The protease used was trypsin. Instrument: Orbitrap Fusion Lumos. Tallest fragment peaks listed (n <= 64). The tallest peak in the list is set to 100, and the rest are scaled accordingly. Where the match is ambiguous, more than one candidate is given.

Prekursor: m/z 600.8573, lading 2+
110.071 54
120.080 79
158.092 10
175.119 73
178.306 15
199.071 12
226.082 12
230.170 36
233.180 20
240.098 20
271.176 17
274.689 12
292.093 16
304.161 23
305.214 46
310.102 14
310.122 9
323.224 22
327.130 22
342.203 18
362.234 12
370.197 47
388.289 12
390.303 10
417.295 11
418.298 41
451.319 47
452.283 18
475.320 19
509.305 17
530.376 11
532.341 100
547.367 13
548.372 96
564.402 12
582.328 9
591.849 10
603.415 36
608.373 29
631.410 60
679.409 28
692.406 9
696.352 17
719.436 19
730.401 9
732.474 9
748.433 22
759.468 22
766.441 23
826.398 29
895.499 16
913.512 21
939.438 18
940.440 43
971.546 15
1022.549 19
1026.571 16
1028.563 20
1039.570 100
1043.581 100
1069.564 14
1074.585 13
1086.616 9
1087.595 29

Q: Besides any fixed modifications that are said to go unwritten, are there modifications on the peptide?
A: Yes, the following: a TMTpro tag on the N-terminus.

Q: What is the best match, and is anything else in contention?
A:
1) (+304.21)-GFVASFLR [confident]

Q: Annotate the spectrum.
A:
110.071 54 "?"
120.080 79 "imm F"
158.092 10 "y(1)-17"
175.119 73 "y(1)"
178.306 15 "?"
199.071 12 "?"
226.082 12 "?"
230.170 36 "?"
233.180 20 "?"
240.098 20 "?"
271.176 17 "y(2)-17"
274.689 12 "?"
292.093 16 "?"
304.161 23 "?"
305.214 46 "whole tag"
310.102 14 "?"
310.122 9 "?"
323.224 22 "?"
327.130 22 "?"
342.203 18 "?"
362.234 12 "b(1)"
370.197 47 "?"
388.289 12 "?"
390.303 10 "?"
417.295 11 "?"
418.298 41 "?"
451.319 47 "?"
452.283 18 "?"
475.320 19 "?"
509.305 17 "b(2)"
530.376 11 "?"
532.341 100 "?"
547.367 13 "?"
548.372 96 "?"
564.402 12 "?"
582.328 9 "?"
591.849 10 "precursor-18^2+"
603.415 36 "?"
608.373 29 "b(3)"
631.410 60 "?"
679.409 28 "b(4)"
692.406 9 "y(6)"
696.352 17 "?"
719.436 19 "?"
730.401 9 "?"
732.474 9 "?"
748.433 22 "b(5)-18"
759.468 22 "?"
766.441 23 "b(5)"
826.398 29 "?"
895.499 16 "b(6)-18"
913.512 21 "b(6)"
939.438 18 "?"
940.440 43 "?"
971.546 15 "?"
1022.549 19 "?"
1026.571 16 "?"
1028.563 20 "?"
1039.570 100 "?"
1043.581 100 "?"
1069.564 14 "?"
1074.585 13 "?"
1086.616 9 "?"
1087.595 29 "?"

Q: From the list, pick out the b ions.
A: b1, b2, b3, b4, b5 and b6.

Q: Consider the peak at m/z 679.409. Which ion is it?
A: Assignment for m/z 679.409: b(4), i.e. the first 4 residues (GFVA), charge 1+.

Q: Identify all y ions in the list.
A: y1 and y6.